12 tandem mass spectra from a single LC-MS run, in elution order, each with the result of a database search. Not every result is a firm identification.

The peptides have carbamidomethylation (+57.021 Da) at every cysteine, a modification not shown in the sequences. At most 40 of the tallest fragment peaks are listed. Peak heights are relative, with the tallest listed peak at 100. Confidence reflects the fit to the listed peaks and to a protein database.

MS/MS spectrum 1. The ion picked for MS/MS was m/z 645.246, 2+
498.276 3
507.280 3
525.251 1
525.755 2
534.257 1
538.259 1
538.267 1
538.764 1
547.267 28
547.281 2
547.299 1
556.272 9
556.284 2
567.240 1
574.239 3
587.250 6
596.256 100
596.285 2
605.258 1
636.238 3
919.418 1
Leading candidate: unidentified
Neutral mass: 1288.477 Da

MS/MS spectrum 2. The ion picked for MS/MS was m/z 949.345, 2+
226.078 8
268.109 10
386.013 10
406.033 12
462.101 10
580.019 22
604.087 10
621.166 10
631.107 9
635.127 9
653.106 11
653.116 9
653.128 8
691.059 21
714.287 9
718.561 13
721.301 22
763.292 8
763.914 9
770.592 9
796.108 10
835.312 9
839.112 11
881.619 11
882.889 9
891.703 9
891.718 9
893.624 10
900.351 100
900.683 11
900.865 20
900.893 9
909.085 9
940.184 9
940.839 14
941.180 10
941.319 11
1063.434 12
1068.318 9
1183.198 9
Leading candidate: GSNDS(+79.97)DRYSDNEEDSK, 0.25; alternatively GSNDSDRY(+79.97)SDNEEDSK, 0.15; alternatively GSNDSDRYS(+79.97)DNEEDSK, 0.10; alternatively GS(+79.97)NDSDRYSDNEEDSK, 0.10
Positional isomers that this scan does not fully resolve.
Neutral mass: 1896.675 Da
Ions assigned (first sequence):
ion	m/z
y6	721.301
b7-H3PO4	714.287
precursor-H3PO4²⁺	900.351
precursor-NH3²⁺	940.839

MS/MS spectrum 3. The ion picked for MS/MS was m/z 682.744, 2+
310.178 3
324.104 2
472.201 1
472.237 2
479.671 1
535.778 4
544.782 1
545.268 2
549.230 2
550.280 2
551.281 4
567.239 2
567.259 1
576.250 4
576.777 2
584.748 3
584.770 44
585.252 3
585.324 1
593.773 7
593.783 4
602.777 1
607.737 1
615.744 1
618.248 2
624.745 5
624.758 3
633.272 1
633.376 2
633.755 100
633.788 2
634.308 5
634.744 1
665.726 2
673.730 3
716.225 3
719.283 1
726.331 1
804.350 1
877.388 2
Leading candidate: S(+79.97)RS(+79.97)RS(+79.97)PGSYK, 0.50
Neutral mass: 1363.473 Da
Ions assigned:
ion	m/z
y2	310.178
y5	551.281
b2	324.104
y8-H3PO4²⁺	472.201
b4-H3PO4	549.230
b5-H3PO4	716.225
precursor-H3PO4²⁺	633.755
precursor-H2O²⁺	673.730

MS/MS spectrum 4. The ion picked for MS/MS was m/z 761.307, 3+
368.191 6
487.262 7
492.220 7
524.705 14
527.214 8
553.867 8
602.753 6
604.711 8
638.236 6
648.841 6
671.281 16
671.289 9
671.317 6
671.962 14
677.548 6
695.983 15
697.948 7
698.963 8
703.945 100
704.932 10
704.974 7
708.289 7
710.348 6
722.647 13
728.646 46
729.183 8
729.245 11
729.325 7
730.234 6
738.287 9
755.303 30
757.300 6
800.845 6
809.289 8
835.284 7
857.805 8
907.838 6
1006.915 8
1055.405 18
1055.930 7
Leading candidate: ATPAQTPRS(+79.97)EDARS(+79.97)S(+79.97)PSQR, 0.35; alternatively ATPAQT(+79.97)PRSEDARS(+79.97)S(+79.97)PSQR, 0.10
Positional isomers that this scan does not fully resolve.
Neutral mass: 2280.899 Da
Ions assigned (first sequence):
ion	m/z
y4	487.262
y8²⁺	524.705
y11²⁺	730.234
y17²⁺	1055.405
y17³⁺	703.945
y10-NH3²⁺	638.236
precursor-H3PO4³⁺	728.646
precursor-H2O³⁺	755.303

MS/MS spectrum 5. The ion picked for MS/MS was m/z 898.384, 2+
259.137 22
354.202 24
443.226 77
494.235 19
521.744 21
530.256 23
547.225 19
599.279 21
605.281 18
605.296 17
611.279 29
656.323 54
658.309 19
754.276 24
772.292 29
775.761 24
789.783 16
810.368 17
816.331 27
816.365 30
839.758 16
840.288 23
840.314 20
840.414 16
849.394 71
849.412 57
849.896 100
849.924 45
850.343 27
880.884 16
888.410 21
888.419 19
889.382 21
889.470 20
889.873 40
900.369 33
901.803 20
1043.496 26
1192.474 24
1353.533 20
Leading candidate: AAASAASGS(+79.97)PGPGEGSAGGEK, 0.40; alternatively AAASAAS(+79.97)GSPGPGEGSAGGEK, 0.05
Positional isomers that this scan does not fully resolve.
Neutral mass: 1794.753 Da
Ions assigned (first sequence):
ion	m/z
y7	605.296
y10	888.410
y12²⁺	521.744
y15	1353.533
b6	443.226
b7	530.256
b9	754.276
b11-H3PO4	810.368
precursor-H3PO4²⁺	849.394
precursor-H2O²⁺	889.382
precursor-NH3²⁺	889.873
precursor-H3PO4²⁺ isotope	849.896

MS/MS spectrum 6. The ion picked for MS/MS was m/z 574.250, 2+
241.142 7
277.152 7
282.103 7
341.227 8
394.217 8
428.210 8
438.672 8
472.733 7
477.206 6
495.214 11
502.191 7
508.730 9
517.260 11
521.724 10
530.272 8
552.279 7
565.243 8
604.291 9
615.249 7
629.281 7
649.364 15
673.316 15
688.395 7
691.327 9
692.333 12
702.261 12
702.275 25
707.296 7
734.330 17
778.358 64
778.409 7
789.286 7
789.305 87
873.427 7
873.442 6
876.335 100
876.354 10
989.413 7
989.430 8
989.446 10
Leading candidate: SALSSSTS(+79.97)AEK, 0.65; alternatively SALSSST(+79.97)SAEK, 0.30
Positional isomers that this scan does not fully resolve.
Source protein: Etoposide-induced protein 2.4 homolog (EI24, O14681); Neutral mass: 1146.485 Da
Ions assigned (first sequence):
ion	m/z
y5	615.249
y6	702.275
y7	789.305
y8	876.335
y8²⁺	438.672
y9	989.413
y9²⁺	495.214
y5-H3PO4	517.260
y6-H3PO4	604.291
y7-H3PO4	691.327
y8-H3PO4	778.358
y10-H2O²⁺	521.724
b5-H2O	428.210
precursor-H2O²⁺	565.243

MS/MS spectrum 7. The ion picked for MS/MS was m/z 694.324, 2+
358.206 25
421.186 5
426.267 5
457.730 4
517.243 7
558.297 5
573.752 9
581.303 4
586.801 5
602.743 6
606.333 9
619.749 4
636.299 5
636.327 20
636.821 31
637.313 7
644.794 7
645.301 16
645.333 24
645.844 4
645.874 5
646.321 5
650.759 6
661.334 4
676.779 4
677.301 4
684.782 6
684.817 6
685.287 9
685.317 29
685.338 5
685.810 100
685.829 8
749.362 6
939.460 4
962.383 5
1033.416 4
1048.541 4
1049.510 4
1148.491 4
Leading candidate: QLLADHANS(+79.97)PNK, 0.99
Chemical formula: C55H91N18O22P; Source protein: Trifunctional enzyme subunit alpha, mitochondrial (HADHA, P40939); Neutral mass: 1386.633 Da; Order taken from the database: Q1-L2, D5-S9, P10-K12
Ions assigned:
ion	m/z
y3	358.206
y8	962.383
y9	1033.416
y10²⁺	573.752
b4	426.267
y7-H3PO4	749.362
y11-H3PO4²⁺	581.303
b6-NH3	661.334
precursor-H3PO4²⁺	645.333
precursor-H2O²⁺	685.317
precursor-NH3²⁺	685.810

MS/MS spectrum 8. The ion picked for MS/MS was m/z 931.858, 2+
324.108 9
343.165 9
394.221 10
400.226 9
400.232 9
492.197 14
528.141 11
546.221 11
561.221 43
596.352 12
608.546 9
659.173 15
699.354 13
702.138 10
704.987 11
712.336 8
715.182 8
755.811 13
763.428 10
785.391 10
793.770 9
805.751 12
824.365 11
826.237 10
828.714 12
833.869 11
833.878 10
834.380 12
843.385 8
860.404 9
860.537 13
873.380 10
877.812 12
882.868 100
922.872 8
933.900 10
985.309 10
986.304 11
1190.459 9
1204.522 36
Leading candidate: RS(+79.97)PAS(+79.97)PSCPS(+79.97)PVPQR, 0.75
Neutral mass: 1861.701 Da
Ions assigned:
ion	m/z
y3	400.232
y5	596.352
y7	860.404
y10	1204.522
b2	324.108
b4	492.197
y7-NH3	843.385
b4-H3PO4	394.221
b5-H3PO4	561.221
b8-H2O	985.309
precursor-H3PO4²⁺	882.868
b8-H2O isotope	986.304

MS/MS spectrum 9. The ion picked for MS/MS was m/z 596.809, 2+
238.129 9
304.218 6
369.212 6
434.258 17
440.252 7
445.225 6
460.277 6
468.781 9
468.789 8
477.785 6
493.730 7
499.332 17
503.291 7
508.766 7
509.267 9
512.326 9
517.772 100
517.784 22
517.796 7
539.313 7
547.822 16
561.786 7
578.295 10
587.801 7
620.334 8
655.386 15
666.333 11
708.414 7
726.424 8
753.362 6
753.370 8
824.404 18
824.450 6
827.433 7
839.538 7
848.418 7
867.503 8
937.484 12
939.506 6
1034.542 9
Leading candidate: ASPLASS(+79.97)PVRK, 0.98
Chemical formula: C48H86N15O18P; Neutral mass: 1191.603 Da; Order taken from the database: A1-S2, P8-K11
Ions assigned:
ion	m/z
y4	499.332
y5	666.333
y6	753.362
y7	824.404
y8	937.484
y9	1034.542
y9²⁺	517.772
b4	369.212
b5	440.252
y6-H3PO4	655.386
y7-H3PO4	726.424
y9-H3PO4²⁺	468.789
y9-H2O²⁺	508.766
b6-H2O	509.267
precursor-H3PO4²⁺	547.822
precursor-H2O²⁺	587.801

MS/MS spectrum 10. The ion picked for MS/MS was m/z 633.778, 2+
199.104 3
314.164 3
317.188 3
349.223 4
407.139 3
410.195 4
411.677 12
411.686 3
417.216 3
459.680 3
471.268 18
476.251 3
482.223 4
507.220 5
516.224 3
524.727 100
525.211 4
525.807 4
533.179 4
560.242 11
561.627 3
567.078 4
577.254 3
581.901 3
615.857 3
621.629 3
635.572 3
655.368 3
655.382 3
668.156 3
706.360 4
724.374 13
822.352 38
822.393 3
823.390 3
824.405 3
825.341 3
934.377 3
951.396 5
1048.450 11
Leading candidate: FAPEPSS(+79.97)PGAAR, 0.80; alternatively FAPEPS(+79.97)SPGAAR, 0.15
Positional isomers that this scan does not fully resolve.
Source protein: GTP-binding protein 1 (GTPBP1, O00178); Neutral mass: 1265.541 Da
Ions assigned (first sequence):
ion	m/z
y3	317.188
y5	471.268
y8	822.352
y8²⁺	411.677
y9	951.396
y10	1048.450
y10²⁺	524.727
y11²⁺	560.242
y7-H3PO4²⁺	314.164
y8-H3PO4	724.374
y9-NH3	934.377

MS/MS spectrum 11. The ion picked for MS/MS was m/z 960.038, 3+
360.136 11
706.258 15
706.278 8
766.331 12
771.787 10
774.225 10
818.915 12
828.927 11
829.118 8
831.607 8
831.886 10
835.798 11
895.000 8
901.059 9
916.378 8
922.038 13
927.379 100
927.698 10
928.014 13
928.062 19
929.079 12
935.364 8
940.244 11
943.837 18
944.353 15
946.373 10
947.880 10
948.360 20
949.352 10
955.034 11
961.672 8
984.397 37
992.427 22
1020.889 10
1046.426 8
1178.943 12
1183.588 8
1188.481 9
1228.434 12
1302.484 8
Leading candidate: VTRS(+79.97)PS(+79.97)PVPQEEHS(+79.97)DPEMTEEEK, 0.45; alternatively VT(+79.97)RS(+79.97)PSPVPQEEHS(+79.97)DPEMTEEEK, 0.05; alternatively VT(+79.97)RSPS(+79.97)PVPQEEHS(+79.97)DPEMTEEEK, 0.05
Positional isomers that this scan does not fully resolve.
Neutral mass: 2877.092 Da
Ions assigned (first sequence):
ion	m/z
y6	766.331
y8	992.427
y11²⁺	706.258
b8	984.397
b15²⁺	943.837
precursor-H3PO4³⁺	927.379

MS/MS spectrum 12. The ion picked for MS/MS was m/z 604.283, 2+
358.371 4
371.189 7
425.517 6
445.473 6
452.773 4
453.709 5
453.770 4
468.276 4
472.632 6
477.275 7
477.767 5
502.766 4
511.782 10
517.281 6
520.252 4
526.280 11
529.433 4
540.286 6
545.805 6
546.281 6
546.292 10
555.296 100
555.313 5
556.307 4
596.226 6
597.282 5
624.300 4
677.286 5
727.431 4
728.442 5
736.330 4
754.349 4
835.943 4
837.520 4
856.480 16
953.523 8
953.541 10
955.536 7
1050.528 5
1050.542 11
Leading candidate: SS(+79.97)PEIQEPIK, 0.55; alternatively S(+79.97)SPEIQEPIK, 0.05
Positional isomers that this scan does not fully resolve.
Neutral mass: 1206.551 Da
Ions assigned (first sequence):
ion	m/z
y6	727.431
y7	856.480
y8	953.523
y8²⁺	477.275
y4-H2O	468.276
y9-H3PO4²⁺	511.782
b6-H3PO4	624.300
precursor-H3PO4²⁺	555.296
internal EIQ	371.189

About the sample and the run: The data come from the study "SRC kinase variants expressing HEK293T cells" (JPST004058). organism=Homo sapiens. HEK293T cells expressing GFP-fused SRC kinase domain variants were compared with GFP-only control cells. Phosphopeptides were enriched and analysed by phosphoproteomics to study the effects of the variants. Proteins were digested with trypsin.